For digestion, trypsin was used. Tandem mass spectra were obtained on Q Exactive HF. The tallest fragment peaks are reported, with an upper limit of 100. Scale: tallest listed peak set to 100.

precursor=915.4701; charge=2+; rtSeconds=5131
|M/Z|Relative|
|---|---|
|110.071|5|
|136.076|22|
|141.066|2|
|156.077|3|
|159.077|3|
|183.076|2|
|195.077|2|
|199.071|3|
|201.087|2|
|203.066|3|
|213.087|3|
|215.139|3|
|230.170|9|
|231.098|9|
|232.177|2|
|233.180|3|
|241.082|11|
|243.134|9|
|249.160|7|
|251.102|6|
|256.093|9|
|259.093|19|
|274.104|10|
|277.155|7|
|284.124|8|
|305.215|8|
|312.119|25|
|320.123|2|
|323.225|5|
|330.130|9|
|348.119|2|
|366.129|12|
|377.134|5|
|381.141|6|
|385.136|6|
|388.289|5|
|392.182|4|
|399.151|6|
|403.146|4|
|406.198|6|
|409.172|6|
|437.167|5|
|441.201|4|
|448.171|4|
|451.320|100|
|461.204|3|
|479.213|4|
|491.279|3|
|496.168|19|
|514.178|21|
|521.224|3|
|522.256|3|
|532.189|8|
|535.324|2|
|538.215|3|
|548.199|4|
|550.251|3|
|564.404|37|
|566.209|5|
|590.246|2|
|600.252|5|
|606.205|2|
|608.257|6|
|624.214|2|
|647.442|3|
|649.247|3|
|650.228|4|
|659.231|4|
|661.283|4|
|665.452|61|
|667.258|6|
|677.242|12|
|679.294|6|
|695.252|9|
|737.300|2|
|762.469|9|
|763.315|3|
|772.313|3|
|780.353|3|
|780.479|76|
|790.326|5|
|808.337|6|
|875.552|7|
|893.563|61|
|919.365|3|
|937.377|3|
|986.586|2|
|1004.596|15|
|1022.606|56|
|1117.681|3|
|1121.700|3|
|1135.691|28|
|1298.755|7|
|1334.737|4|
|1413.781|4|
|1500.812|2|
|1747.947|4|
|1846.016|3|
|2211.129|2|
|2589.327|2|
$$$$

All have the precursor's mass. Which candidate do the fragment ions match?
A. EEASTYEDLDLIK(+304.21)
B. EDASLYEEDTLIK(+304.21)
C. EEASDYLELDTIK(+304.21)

Answer: C

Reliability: confident
What each peak is: imm Y 136.076; int(AS-18) 141.066; int(AS) 159.077; int(EA-18) 183.076; int(EA) 201.087; int(SD) 203.066; int(TI) 215.139; a2 231.098; b2-18 241.082; int(LE) 243.134; int(YL-28) 249.160; int(ASD-18) 256.093; b2 259.093; int(ASD) 274.104; int(YL) 277.155; tag ion 305.215; b3-18 312.119; b3 330.130; int(SDY-18) 348.119; int(SDY) 366.129; int(DYL) 392.182; b4-18 399.151; int(EASD) 403.146; int(YLE) 406.198; int(ASDY) 437.167; y1 451.320; int(SDYL) 479.213; b5-18 514.178; int(DYLE) 521.224; b5 532.189; y2 564.404; y3-18 647.442; y3 665.452; a6 667.258; b6-18 677.242; b6 695.252; y4-18 762.469; y4 780.479; b7-18 790.326; b7 808.337; y5-18 875.552; y5 893.563; b8-18 919.365; b8 937.377; y6-18 1004.596; y6 1022.606; y7-18 1117.681; y7 1135.691; y8 1298.755; y9 1413.781; y10 1500.812